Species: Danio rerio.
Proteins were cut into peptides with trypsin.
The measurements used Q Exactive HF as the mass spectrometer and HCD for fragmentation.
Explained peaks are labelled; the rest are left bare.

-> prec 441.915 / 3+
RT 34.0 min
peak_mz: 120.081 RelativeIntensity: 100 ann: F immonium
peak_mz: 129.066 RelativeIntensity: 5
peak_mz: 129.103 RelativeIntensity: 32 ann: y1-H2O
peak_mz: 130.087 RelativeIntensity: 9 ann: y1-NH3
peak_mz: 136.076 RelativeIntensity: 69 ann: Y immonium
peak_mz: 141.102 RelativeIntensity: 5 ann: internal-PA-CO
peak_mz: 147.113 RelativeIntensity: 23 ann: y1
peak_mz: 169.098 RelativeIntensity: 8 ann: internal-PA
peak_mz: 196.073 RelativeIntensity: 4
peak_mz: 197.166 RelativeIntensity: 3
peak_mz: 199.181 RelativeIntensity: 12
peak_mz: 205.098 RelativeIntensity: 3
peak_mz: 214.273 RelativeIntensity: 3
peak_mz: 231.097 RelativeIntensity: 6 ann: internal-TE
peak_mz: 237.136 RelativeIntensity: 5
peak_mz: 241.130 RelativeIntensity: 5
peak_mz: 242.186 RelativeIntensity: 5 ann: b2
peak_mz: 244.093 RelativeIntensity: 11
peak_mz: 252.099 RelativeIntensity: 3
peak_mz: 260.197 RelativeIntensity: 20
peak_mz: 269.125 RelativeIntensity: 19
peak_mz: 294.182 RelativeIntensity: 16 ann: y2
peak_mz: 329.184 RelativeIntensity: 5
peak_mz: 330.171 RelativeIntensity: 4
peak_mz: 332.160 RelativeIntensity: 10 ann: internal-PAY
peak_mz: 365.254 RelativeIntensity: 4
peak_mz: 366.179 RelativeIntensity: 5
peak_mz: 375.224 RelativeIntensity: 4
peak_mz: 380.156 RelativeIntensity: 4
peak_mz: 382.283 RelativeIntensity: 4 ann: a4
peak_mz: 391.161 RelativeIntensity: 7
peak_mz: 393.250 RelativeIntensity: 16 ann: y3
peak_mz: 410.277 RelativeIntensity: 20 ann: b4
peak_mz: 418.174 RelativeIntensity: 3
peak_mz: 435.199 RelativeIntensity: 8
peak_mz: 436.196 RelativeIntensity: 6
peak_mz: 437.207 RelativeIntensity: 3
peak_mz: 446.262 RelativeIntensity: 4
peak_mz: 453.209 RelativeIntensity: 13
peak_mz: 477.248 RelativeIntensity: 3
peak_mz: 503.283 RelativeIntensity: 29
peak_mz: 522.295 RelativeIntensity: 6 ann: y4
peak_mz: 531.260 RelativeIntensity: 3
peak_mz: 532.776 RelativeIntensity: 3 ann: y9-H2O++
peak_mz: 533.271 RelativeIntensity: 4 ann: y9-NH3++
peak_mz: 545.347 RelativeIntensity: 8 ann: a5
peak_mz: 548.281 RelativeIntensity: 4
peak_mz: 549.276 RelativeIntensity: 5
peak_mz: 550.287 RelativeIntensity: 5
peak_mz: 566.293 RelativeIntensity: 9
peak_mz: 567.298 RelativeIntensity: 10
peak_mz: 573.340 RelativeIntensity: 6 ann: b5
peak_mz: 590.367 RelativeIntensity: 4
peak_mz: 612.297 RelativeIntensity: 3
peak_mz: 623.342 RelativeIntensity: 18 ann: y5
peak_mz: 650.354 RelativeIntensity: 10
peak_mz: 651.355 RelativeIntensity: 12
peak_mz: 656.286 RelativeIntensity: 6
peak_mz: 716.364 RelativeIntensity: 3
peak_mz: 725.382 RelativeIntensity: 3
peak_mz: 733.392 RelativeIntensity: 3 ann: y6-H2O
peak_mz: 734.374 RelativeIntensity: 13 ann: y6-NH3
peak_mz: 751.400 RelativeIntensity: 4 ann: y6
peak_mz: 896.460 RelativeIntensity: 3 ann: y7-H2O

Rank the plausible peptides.
KLPAYQTEVFK
P(correct): 99%

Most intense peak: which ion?
The ion at m/z 120.081 is F immonium, corresponding to the immonium ion of phenylalanine.

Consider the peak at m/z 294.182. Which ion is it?
That's y2 at m/z 294.182, in other words the last 2 residues (FK), charge 1+.